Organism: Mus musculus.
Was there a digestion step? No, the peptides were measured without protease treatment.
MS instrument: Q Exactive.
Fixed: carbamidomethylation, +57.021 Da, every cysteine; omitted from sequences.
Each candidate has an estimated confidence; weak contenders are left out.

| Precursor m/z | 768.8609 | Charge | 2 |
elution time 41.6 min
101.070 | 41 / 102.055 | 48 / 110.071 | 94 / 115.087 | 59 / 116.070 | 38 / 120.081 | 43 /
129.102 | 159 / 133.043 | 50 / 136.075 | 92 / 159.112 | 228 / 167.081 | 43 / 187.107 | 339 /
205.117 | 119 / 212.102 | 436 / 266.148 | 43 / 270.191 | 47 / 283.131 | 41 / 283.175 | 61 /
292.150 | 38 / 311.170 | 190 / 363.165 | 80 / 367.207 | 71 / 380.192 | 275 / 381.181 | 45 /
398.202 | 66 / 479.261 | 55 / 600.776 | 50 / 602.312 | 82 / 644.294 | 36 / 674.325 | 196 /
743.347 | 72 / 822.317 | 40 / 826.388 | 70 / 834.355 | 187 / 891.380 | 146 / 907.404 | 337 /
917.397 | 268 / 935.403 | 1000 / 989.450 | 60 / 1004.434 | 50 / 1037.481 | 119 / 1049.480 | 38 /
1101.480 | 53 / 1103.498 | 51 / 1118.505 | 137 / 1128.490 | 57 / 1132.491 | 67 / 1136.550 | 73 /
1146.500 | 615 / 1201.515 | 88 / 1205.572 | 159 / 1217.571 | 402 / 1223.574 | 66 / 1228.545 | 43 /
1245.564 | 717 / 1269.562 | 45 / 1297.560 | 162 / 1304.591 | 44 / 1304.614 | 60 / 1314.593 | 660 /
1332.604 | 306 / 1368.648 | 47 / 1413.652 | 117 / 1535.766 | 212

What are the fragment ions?
205.117,y2
292.150,y3
602.312,y6
270.191,b2
674.325,b6
834.355,b7
935.403,b8
1146.500,b10
1245.564,b11
1332.604,b12
187.107,y2-H2O
917.397,b8-H2O
1128.490,b10-H2O
1228.545,b11-NH3
1314.593,b12-H2O
1413.652,b13-H2O
907.404,a8
1118.505,a10
1217.571,a11
212.102,internal-PN
311.170,internal-PNV
398.202,internal-PNVS
102.055,imm. E
133.043,imm. C(cam)

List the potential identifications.
- IRMSGECTPNVSVS (high, 99%)

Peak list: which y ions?
y2, y3 and y6.

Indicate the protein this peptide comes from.
Keratin, type II cytoskeletal 1 (Krt1, P04104), residues 499 to 512.